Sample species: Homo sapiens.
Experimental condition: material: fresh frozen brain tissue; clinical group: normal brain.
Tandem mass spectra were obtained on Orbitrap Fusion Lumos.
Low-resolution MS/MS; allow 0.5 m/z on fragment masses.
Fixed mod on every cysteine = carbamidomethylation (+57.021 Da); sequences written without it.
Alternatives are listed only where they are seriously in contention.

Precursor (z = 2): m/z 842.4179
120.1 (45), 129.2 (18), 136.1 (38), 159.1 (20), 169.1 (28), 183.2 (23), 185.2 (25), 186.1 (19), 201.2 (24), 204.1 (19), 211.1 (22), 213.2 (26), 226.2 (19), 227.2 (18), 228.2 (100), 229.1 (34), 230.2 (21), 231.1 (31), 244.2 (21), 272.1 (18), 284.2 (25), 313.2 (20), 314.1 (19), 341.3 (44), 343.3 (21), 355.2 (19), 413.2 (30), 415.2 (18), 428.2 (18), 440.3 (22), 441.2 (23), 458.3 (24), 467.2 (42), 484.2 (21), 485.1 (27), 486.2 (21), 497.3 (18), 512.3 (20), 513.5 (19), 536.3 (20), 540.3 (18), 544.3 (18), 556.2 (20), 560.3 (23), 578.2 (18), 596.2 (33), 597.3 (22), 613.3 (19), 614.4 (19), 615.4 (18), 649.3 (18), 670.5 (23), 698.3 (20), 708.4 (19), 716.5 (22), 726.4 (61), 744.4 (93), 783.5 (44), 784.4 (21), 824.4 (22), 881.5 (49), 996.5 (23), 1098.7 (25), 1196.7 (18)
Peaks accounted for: 441.2 (y3 +T[Phospho]LK); 556.2 (y4 +D); 784.4 (y6 +DI); 881.5 (y7 +P); 996.5 (y8 +D); 1196.7 (y10 +SL); 228.2 (b2 +LN); 341.3 (b3 +L); 129.2 (y1-H2O); 343.3 (y3-H3PO4); 458.3 (y4-H3PO4); 783.5 (y7-H3PO4); 1098.7 (y10-H3PO4); 211.1 (b2-NH3); 670.5 (b6-H2O); 313.2 (a3); 120.1 (Imm-F)
Peptide call: LNLFSLDPDIDT[Phospho]LK
Certainty: secure
Other contenders: n/a
Modifications: phosphorylation on T12
Elemental formula: C73H119N16O27P
Precursor mass error: +2.6 ppm
Explained intensity: 32%
Bonds covered: 8 of 13
Protein: Dedicator of cytokinesis protein 10 (DOCK10, Q96BY6)
Residues: 357-370
Species: Homo sapiens
Residues whose order the peaks leave open: L1-N2, S5-L6, D9-I10, T12-K14